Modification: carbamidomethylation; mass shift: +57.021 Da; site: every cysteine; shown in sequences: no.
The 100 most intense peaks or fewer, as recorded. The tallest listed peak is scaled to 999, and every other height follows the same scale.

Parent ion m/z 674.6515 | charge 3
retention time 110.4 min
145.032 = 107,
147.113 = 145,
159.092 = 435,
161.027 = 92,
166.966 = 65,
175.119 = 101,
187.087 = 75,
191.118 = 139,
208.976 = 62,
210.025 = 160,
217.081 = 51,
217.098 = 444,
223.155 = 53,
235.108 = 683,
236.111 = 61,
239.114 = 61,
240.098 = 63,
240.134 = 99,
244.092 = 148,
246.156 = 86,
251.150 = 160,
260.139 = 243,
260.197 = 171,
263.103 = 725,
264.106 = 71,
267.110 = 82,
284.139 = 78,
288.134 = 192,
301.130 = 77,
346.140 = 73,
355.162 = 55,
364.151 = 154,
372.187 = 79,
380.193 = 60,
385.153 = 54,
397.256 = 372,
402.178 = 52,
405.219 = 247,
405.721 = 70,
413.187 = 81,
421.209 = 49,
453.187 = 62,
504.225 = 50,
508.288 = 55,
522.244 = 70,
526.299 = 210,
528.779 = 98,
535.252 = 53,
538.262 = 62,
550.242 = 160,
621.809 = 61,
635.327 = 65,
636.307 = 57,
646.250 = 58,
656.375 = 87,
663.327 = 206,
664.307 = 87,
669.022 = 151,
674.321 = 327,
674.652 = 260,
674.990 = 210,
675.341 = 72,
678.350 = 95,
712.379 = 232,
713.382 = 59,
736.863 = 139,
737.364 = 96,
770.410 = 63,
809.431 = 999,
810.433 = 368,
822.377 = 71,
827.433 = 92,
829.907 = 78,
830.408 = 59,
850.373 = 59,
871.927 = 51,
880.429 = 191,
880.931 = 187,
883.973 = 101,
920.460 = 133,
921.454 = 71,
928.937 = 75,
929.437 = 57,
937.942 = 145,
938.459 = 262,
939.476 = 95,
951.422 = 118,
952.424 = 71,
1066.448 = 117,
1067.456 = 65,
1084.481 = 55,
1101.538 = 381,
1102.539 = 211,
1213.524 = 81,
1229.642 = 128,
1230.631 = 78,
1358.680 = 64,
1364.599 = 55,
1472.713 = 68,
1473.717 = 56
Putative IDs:
* FDTWNEKYEPWEHLK 99%
PTMs: none | Molecular formula: C96H128N22O27 | Theoretical neutral mass: 2020.9319 Da | Cleavages seen: 14 of 14 | Measured neutral mass: 2020.933 Da
Peak assignments: y1 = 147.113; W immonium = 159.092; int DT = 217.081; int HL-CO = 223.155; a2 = 235.108; a2+i = 236.111; int EH-CO = 239.114; int NE = 244.092; int HL = 251.150; int TW-CO = 260.139; y2 = 260.197; b2 = 263.103; b2+i = 264.106; int EH = 267.110; int PW = 284.139; int TW = 288.134; int WN = 301.130; b3-H2O = 346.140; b3 = 364.151; int NEK = 372.187; int EHL = 380.193; y3 = 397.256; int TWN = 402.178; y6²⁺ = 405.219; y6²⁺+i = 405.721; int EKY = 421.209; int WEH = 453.187; y4-H2O = 508.288; y4 = 526.299; int NEKY = 535.252; int PWEH = 550.242; int PWEHL = 663.327; precursor³⁺ = 674.652; precursor³⁺+i = 674.990; y5 = 712.379; y5+i = 713.382; y11²⁺ = 736.863; y11²⁺+i = 737.364; y6 = 809.431; y6+i = 810.433; y12²⁺ = 829.907; y12²⁺+i = 830.408; y13²⁺ = 880.429; y13²⁺+i = 880.931; y7-H2O = 920.460; y14-H2O²⁺ = 928.937; y14-H2O²⁺+i = 929.437; y14²⁺ = 937.942; b8 = 1084.481; y8 = 1101.538; y8+i = 1102.539; b9 = 1213.524; y9 = 1229.642; y10 = 1358.680; y11 = 1472.713; y11+i = 1473.717

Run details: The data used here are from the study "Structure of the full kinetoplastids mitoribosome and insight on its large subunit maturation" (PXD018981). Species in the dataset: Leishmania tarentolae and Trypanosoma cruzi cruzi. Digestion enzyme: trypsin. Spectra were recorded on Q Exactive using HCD fragmentation.